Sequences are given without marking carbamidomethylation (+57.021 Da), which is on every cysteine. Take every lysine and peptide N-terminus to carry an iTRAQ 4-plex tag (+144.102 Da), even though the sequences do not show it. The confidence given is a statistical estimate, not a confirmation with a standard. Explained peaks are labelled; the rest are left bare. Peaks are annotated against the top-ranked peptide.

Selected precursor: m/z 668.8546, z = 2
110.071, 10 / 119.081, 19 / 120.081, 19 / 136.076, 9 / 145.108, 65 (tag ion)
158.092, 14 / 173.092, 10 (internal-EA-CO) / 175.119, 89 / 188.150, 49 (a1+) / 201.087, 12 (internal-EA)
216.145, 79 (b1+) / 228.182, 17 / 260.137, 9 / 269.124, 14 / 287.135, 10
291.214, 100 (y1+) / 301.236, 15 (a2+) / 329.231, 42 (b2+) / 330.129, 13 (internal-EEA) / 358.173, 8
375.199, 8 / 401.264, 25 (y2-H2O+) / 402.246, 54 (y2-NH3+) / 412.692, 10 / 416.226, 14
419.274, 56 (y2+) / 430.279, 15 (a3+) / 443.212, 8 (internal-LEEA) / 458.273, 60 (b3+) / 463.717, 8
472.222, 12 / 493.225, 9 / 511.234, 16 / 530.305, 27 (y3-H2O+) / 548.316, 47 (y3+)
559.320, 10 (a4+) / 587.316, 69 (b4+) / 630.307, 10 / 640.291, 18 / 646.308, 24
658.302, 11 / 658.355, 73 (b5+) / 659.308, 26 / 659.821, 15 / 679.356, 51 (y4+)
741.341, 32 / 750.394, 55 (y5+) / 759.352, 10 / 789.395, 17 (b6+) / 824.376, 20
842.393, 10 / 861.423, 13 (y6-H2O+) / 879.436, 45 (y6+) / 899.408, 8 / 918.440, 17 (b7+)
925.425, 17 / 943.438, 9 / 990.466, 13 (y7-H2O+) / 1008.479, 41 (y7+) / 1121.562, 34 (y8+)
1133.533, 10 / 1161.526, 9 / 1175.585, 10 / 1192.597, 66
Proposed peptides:
1) ALEEAMEQK, secure
Mods: only the fixed ones; Error: -0.1 ppm; Matched intensity: 65%; Bonds covered: 8 of 8; Source protein: Myosin-9 (Myh9, Q8VDD5); Protein positions: 1484-1492; Species: Mus musculus; Order not shown by the fragments: none

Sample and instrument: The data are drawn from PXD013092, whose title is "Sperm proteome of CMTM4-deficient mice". Organism: Mus musculus. Sample details: material: sperm; itraq mix: Cmtm4 knockout and wild type. The sample was digested using trypsin. Tandem mass spectra were obtained on Q Exactive.